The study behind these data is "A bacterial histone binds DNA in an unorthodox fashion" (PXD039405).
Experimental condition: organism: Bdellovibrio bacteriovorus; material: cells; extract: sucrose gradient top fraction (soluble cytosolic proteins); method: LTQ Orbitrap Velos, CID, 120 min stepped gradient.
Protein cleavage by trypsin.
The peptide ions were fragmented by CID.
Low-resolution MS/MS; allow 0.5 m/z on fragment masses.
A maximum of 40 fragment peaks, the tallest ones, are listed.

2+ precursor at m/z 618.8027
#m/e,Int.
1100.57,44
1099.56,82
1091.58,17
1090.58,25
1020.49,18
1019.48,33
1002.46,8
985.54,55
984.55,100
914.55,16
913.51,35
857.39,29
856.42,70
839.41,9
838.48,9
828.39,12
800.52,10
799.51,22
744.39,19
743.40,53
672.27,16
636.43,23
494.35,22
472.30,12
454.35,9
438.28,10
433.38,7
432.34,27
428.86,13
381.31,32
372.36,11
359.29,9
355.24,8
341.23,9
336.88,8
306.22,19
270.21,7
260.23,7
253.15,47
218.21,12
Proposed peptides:
1) HDANYAALYAK (confidence 99%)
Chemical formula: C56H81N15O17
Matched intensity: 88%
Cleavages seen: 10 of 10
Taxon: Bdellovibrio bacteriovorus
Precursor neutral mass: 1235.591 Da
Order taken from the database: none
Fragment matches: y_2 = 218.21, b_2 = 253.15, b_3-H2O = 306.22, b_6^2 = 336.88, b_7^2 = 372.36, y_3 = 381.31, b_8^2 = 428.86, b_4 = 438.28, y_4 = 494.35, y_6 = 636.43, b_6 = 672.27, b_7 = 743.40, b_7 isotope = 744.39, y_7 = 799.51, y_7 isotope = 800.52, b_8-H2O = 838.48, b_8 = 856.42, b_8 isotope = 857.39, y_8 = 913.51, y_8 isotope = 914.55, y_9 = 984.55, y_9 isotope = 985.54, b_9-NH3 = 1002.46, b_9 = 1019.48, b_9 isotope = 1020.49, b_10 = 1090.58, b_10 isotope = 1091.58, y_10 = 1099.56, y_10 isotope = 1100.57